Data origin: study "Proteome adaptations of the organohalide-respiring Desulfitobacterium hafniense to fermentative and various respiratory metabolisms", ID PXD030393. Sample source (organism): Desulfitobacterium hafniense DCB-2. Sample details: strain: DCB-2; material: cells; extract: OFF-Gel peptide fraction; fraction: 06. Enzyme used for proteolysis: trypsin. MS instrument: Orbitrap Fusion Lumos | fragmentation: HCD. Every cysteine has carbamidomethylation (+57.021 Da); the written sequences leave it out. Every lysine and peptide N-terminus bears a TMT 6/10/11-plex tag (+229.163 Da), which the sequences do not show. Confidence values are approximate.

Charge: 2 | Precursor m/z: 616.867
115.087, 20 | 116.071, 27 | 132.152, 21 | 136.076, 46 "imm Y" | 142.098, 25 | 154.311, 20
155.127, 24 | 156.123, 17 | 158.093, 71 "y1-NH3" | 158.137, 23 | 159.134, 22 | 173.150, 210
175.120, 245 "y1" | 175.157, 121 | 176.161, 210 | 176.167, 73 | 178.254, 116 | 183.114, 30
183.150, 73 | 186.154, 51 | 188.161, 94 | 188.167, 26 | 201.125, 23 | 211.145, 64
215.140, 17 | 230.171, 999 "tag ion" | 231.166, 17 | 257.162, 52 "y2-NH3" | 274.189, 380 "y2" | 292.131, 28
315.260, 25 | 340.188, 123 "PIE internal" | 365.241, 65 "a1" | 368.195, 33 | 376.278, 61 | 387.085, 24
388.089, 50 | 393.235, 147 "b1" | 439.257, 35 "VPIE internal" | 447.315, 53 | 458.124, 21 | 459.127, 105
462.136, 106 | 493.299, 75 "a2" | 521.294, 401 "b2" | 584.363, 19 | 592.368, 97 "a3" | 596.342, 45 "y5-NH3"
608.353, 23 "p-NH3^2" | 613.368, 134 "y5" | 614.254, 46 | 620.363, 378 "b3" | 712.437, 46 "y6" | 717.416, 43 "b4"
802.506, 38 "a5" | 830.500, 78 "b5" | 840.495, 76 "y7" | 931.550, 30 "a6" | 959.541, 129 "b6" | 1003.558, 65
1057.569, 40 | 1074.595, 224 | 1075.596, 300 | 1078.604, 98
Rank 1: YQVPIEVR (0.99)
Mods: only the fixed ones
Theoretical neutral mass: 1231.7128 Da
Share of listed intensity explained: 59%
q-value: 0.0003
Protein match: Small ribosomal subunit protein uS7 (rpsG, B8G1W2)
Residues: 85-92
Organism: Desulfitobacterium hafniense
Neutral mass: 1231.719 Da
Order taken from the database: none